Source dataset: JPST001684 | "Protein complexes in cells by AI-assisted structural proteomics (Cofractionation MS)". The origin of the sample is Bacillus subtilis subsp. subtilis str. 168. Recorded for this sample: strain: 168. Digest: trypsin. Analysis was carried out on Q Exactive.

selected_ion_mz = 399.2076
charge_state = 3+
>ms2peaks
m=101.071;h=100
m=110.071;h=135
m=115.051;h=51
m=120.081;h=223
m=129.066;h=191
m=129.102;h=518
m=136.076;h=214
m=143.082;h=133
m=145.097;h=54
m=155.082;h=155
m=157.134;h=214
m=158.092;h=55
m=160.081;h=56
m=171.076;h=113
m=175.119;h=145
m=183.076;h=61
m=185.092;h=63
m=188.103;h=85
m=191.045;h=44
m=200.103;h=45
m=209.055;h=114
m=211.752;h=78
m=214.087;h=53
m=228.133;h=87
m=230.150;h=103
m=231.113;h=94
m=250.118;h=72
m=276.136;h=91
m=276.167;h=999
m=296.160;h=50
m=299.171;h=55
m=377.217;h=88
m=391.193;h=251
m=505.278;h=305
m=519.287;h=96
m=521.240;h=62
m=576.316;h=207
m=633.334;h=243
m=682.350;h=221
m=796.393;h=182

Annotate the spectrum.
276.167: y2; 391.193: y3; 682.350: y5; 136.076: Y immonium; 796.393: y6; 175.119: y1; 519.287: y4; 188.103: a2; 158.092: y1-NH3; 299.171: AIN internal

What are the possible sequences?
NTAINYKDTR - firm, 99%